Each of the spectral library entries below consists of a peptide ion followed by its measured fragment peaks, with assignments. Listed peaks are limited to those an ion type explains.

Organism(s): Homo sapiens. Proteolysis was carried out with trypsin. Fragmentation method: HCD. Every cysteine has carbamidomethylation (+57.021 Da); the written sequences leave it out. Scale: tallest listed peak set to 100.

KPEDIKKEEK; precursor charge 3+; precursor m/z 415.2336
1018.548 : 6 y8
889.497 : 9 y7
774.473 : 5 y6
661.386 : 14 y5
583.311 : 6 b5
558.302 : 40 y9²⁺
549.298 : 12 b9²⁺
533.294 : 23 y4
515.283 : 8 y4-H2O
500.769 : 3 y8-H2O²⁺
470.224 : 19 b4
455.217 : 5 internal PEDI
453.201 : 16 b4-NH3
452.220 : 3 b4-H2O
409.560 : 5 prec-NH3³⁺
405.199 : 7 y3
387.740 : 15 y6²⁺
387.189 : 10 y3-H2O
378.736 : 6 y6-H2O²⁺
342.130 : 31 internal PED
337.188 : 2 b3-H2O
276.155 : 10 y2
258.145 : 15 y2-H2O
257.198 : 2 internal KK
227.102 : 10 b4-NH3²⁺
226.154 : 3 b2
147.113 : 26 y1
130.087 : 18 y1-NH3
129.103 : 100 y1-H2O
101.108 : 7 a1
Certainty: 99%